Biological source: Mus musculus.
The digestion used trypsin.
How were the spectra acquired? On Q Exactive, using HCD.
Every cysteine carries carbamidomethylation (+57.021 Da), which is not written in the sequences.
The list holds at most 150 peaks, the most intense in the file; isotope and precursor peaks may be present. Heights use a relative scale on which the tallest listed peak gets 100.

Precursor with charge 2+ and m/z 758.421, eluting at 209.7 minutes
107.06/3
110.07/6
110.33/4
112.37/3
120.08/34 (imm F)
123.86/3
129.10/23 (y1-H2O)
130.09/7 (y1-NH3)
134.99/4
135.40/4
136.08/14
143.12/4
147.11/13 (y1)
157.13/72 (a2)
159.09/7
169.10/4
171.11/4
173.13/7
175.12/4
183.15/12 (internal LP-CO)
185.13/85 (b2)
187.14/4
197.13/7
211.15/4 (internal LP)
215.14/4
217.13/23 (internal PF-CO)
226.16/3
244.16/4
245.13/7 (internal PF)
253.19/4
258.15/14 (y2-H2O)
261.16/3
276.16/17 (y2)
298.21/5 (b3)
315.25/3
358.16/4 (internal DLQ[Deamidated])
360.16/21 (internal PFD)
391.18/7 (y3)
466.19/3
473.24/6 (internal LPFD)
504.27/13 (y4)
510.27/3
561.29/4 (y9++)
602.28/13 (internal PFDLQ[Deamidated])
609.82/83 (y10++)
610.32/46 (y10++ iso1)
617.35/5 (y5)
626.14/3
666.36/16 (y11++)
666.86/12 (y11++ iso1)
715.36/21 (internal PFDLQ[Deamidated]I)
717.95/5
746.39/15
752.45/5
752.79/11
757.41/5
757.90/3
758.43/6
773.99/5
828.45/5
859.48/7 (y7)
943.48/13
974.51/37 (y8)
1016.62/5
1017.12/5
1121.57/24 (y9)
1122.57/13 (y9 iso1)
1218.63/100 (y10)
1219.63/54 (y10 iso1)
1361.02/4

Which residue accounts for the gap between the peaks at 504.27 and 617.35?
For a gap of 113.08, the match is leucine or isoleucine (L/I), with residue mass 113.08.

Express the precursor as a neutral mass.
Subtract 1.00728 from the m/z and multiply the result by 2: 1514.827 Da.

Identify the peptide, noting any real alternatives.
#1 AILPFDLQ[Deamidated]IIDEK (99%)

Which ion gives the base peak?
It is y10 at m/z 1218.63: the last 10 residues (PFDLQIIDEK), charge 1+.

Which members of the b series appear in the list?
b2 and b3.

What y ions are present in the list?
y1, y2, y3, y4, y5, y7, y8, y9, y10 and y11.